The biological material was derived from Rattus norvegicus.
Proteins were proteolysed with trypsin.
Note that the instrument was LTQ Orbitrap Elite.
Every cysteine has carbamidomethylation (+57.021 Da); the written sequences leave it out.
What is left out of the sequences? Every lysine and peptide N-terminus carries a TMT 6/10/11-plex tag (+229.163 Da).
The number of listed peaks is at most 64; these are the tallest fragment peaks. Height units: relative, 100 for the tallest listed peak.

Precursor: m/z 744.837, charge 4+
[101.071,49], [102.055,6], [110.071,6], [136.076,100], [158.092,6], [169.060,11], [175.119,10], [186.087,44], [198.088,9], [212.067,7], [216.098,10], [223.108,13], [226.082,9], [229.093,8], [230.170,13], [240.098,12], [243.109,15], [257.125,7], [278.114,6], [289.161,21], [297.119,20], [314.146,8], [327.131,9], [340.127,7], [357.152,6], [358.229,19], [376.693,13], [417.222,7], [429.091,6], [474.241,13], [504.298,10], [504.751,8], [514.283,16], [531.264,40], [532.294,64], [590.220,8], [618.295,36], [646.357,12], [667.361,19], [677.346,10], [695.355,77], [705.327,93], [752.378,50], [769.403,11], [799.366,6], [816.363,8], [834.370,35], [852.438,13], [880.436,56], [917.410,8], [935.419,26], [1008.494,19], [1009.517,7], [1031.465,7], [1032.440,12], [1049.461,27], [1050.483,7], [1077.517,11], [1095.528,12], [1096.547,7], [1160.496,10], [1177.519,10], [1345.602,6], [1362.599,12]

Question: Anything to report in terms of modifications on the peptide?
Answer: None.

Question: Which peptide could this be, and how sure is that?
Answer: QSSYGQQSYNNQGQQNTESSGGQGGR, probability 99%

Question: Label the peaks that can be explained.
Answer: 101.071: Imm-Q, 102.055: Imm-E, 136.076: Imm-Y, 158.092: y1-17, 175.119: y1, 186.087: internal GQ, 198.088: internal QS-18, 216.098: internal QS, 229.093: internal NN, 230.170: cleaved tag, 243.109: internal NQ, 257.125: internal QQ, 278.114: internal YN, 289.161: y3, 314.146: internal GQQ, 357.152: internal NNQ, 358.229: b1, 417.222: y4, 474.241: y5, 504.298: a3, 514.283: b3-18, 531.264: y6, 532.294: b3, 618.295: y7, 667.361: a4, 677.346: b4-18, 695.355: b4, 705.327: y8, 752.378: b5, 816.363: y9-18, 834.370: y9, 852.438: a6, 880.436: b6, 917.410: y10-18, 935.419: y10, 1008.494: b7, 1032.440: y11-17, 1049.461: y11, 1077.517: b8-18, 1095.528: b8, 1160.496: y12-17, 1177.519: y12, 1362.599: y14

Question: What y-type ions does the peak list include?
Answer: y1, y3, y4, y5, y6, y7, y8, y9, y10, y11, y12 and y14.

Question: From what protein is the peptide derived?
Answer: TATA-box binding protein associated factor 15 (Taf15, B2RYG5), residues 75 to 100.

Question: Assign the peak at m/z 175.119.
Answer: At m/z 175.119 the ion is y1, which denotes the last residue (R), charge 1+.

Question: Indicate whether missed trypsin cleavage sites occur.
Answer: None.